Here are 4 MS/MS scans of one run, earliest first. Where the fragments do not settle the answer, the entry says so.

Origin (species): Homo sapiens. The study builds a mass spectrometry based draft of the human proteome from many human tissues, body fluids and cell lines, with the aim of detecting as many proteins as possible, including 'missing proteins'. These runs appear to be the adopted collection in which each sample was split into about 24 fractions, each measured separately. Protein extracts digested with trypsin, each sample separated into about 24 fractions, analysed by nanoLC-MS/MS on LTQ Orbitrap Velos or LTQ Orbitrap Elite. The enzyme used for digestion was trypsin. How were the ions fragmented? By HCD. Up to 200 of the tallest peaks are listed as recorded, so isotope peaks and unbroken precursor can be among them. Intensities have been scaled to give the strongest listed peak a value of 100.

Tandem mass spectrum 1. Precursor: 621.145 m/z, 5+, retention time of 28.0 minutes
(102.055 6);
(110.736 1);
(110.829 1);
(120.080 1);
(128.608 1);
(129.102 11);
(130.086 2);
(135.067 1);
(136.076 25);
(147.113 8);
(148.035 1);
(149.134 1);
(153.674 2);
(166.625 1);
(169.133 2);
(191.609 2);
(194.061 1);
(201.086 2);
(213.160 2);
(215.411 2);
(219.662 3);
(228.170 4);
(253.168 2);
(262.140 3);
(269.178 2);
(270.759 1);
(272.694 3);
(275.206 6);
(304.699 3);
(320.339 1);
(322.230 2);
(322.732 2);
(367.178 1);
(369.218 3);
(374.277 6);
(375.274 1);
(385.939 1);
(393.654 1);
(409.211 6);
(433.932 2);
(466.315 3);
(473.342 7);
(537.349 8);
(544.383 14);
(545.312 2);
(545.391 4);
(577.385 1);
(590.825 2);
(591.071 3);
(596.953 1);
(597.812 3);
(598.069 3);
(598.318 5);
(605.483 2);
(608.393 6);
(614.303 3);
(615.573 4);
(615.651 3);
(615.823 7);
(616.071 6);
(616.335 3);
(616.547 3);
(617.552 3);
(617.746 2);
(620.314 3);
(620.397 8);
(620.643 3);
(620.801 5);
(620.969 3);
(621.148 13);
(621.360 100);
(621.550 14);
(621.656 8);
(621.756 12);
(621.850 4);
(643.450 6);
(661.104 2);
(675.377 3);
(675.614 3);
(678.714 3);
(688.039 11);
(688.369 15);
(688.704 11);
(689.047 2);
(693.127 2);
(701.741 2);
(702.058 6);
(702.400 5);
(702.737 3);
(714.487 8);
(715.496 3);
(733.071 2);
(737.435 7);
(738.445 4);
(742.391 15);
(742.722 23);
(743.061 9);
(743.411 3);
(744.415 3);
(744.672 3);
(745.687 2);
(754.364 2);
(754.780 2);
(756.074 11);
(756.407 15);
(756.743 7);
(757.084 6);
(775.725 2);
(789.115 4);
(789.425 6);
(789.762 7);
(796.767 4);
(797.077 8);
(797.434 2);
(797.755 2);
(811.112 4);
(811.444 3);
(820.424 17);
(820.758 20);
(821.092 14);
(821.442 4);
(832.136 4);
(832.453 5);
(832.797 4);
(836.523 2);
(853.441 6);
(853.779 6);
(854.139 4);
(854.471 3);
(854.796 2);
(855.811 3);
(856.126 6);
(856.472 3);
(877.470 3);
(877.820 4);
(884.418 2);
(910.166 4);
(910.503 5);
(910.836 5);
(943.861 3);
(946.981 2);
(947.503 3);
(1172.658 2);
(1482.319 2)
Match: LRPVAAEVYGTERQPRTHYYAVAVVKK
Reliability: near certain, 99%
Species: Homo sapiens
Order not fixed by the main ion series: L1-V4, Y9-H18
Peaks accounted for:
immonium E: 102.055
y1-H2O: 129.102
y1-NH3: 130.086
immonium Y: 136.076
y1: 147.113
AE internal: 201.086
VK internal: 228.170
b2-NH3: 253.168
b5^2: 269.178
y5^2: 272.694
y2: 275.206
b6^2: 304.699
y6^2: 322.230
b7^2: 369.218
y3: 374.277
b4: 466.315
y4: 473.342
b5: 537.349
y5: 544.383
y5 M+1: 545.391
b6: 608.393
prec-H2O^5: 617.552
prec-NH3^5: 617.746
prec^5: 621.148
y6: 643.450
b18^3: 688.039
b18^3 M+1: 688.369
b18^3 M+2: 688.704
y7: 714.487
y7 M+1: 715.496
b7: 737.435
b7 M+1: 738.445
b19^3: 742.391
b19^3 M+1: 742.722
b19^3 M+2: 743.061
y19^3: 756.074
y19^3 M+1: 756.407
y19^3 M+2: 756.743
b21^3: 820.424
b21^3 M+1: 820.758
b21^3 M+2: 821.092
b22^3: 853.441
b22^3 M+1: 853.779

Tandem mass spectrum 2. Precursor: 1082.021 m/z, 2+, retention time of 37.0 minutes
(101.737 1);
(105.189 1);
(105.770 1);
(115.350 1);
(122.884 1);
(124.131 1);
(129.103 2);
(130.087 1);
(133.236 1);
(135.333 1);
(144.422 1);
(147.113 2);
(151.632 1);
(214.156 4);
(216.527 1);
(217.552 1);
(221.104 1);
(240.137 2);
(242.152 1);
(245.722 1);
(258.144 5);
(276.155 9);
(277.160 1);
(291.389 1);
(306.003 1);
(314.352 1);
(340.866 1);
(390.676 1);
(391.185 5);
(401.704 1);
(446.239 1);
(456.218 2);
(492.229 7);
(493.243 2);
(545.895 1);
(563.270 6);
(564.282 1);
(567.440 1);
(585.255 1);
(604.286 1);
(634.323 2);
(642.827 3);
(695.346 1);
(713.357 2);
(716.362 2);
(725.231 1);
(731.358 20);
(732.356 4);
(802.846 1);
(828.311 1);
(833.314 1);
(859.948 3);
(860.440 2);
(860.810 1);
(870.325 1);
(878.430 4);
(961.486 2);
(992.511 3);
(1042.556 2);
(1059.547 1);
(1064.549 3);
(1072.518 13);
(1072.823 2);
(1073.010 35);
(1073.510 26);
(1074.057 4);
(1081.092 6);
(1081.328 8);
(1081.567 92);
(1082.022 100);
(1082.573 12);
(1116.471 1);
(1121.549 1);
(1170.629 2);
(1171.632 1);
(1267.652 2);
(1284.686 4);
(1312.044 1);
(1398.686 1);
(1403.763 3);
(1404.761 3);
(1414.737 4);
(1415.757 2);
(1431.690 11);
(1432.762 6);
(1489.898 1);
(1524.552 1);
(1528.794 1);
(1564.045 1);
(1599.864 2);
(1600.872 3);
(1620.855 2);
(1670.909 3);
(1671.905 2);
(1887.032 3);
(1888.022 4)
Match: QISDVERDVQNFPAATDEK picked at isotope +1
Reliability: very likely, 90%
Species: Homo sapiens
Order not fixed by the main ion series: Q1-I2, S3-N11, P13-A14
Peaks accounted for:
y1-H2O: 129.103
y1-NH3: 130.087
y1: 147.113
a2: 214.156
PAA internal: 240.137
b2: 242.152
y2-H2O: 258.144
y2: 276.155
y2 M+1: 277.160
y3: 391.185
y4: 492.229
y5: 563.270
PAATDE internal: 585.255
y7-H2O: 713.357
y7: 731.358
y7 M+1: 732.356
y8: 878.430
prec-H2O^2: 1072.518
prec-NH3^2: 1073.010
prec-NH3^2 M+1: 1073.510
b12: 1431.690

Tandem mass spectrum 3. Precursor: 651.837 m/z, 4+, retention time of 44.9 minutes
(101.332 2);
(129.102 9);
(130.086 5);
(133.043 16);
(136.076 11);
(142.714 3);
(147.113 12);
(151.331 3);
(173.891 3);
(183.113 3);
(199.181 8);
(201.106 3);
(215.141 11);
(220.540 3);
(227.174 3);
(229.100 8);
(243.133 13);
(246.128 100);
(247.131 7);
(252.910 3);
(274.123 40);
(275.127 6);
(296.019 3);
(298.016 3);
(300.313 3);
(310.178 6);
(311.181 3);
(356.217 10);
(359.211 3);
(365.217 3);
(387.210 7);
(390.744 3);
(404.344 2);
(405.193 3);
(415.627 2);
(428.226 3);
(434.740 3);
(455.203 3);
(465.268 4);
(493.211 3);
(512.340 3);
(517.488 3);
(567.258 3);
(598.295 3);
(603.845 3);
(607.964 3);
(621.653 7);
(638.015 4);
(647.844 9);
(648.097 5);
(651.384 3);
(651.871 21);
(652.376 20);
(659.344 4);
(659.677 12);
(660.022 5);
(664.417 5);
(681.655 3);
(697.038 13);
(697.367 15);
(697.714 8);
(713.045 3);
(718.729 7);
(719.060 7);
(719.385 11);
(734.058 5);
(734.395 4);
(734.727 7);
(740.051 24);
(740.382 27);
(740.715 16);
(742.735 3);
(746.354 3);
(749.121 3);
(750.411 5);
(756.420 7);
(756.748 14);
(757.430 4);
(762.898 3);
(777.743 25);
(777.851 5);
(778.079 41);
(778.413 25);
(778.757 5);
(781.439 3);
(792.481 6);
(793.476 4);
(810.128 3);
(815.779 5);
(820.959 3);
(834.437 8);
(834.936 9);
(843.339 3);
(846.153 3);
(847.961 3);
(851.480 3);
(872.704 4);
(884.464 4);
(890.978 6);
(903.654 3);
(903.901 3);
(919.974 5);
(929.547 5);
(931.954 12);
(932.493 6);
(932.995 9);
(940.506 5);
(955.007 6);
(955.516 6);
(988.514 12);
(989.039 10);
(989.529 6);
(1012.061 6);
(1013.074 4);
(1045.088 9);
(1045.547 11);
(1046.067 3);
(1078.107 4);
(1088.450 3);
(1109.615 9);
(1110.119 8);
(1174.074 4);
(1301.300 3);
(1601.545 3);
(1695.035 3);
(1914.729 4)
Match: C(cam)LIEILASRTNEQM(ox)HQLVAAYK
Reliability: very likely, 90%
Species: Homo sapiens
Order not fixed by the main ion series: C1-L2, A7-M14, H15-Q16, L17-A20
Peaks accounted for:
y1-H2O: 129.102
y1-NH3: 130.086
a1: 133.043
immonium Y: 136.076
y1: 147.113
a2: 246.128
a2 M+1: 247.131
b2: 274.123
b2 M+1: 275.127
y2: 310.178
a3: 359.211
b3: 387.210
y8^2: 465.268
y16^3: 621.653
y17^3: 659.344
y6: 664.417
y18^3: 697.038
y18^3 M+1: 697.367
y19^3: 740.051
y19^3 M+1: 740.382
y19^3 M+2: 740.715
y20^3: 777.743
y20^3 M+1: 778.079
y20^3 M+2: 778.413
y17^2: 988.514

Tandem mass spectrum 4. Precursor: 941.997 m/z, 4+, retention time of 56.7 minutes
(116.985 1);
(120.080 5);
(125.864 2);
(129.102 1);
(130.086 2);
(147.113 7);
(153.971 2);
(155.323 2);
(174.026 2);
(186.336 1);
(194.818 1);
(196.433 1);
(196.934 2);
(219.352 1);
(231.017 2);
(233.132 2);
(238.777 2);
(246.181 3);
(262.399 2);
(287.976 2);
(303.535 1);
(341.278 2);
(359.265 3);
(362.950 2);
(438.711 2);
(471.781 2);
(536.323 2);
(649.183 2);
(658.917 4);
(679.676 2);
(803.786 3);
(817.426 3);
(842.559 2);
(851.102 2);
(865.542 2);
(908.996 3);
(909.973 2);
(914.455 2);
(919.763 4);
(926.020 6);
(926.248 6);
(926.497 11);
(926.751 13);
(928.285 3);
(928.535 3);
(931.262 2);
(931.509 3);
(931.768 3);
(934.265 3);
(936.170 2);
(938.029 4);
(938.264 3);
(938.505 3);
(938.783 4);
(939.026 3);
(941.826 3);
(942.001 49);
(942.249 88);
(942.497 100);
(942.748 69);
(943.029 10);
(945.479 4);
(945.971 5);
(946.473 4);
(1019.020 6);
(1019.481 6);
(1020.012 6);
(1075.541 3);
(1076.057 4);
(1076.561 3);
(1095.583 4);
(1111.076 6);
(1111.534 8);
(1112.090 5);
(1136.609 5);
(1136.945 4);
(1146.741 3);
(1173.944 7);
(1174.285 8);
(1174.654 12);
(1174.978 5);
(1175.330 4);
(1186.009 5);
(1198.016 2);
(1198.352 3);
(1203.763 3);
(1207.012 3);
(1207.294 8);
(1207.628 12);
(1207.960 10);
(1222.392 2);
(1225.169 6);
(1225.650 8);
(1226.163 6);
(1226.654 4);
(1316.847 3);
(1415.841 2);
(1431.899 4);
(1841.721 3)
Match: M(ox)LPSFVRRTPDGTENGDFLALDLGGTNFRVLLVK
Reliability: toss-up, 60%
Peaks accounted for:
immonium F: 120.080
y1-H2O: 129.102
y1-NH3: 130.086
y1: 147.113
a2: 233.132
y2: 246.181
y3: 359.265
y12^2: 658.917
prec^4: 942.001
prec^4 M+1: 942.249
prec^4 M+2: 942.497
prec^4 M+3: 942.748
b19^2: 1075.541
y31^3: 1136.609
y31^3 M+1: 1136.945
b32^3: 1173.944
b32^3 M+1: 1174.285
y23^2: 1225.169